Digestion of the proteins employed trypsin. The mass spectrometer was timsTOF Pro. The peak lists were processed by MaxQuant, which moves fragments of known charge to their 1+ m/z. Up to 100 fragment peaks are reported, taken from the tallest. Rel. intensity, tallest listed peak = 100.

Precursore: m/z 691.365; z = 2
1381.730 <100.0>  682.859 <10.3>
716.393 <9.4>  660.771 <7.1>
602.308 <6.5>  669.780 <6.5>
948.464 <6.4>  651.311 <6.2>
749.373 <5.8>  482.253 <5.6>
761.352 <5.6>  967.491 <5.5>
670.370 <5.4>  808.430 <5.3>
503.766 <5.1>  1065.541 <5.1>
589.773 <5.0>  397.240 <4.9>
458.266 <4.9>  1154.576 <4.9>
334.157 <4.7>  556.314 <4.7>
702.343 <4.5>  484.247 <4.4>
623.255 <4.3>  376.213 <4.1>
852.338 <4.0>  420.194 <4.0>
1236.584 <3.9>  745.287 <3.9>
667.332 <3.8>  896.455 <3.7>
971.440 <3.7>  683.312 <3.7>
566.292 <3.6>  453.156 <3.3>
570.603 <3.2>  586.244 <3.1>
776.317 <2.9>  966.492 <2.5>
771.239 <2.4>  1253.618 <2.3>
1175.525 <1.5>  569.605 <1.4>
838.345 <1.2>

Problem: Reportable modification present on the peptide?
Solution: Modifications to report: none.

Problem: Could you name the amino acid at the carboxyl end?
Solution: That is lysine (K).

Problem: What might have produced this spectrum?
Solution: KTSVADIQYQTK [99%]

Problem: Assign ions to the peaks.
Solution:
y3 376.21
b6 602.31
y5 667.33
y8-H2O 948.46
y9 1065.54
y11-NH3 1236.58
y11 1253.62

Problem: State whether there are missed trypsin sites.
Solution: The number of missed sites is 1: after K1.

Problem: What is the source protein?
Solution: Coiled-coil domain-containing protein 183 (Ccdc183, A2AJB1), residues 287 to 298.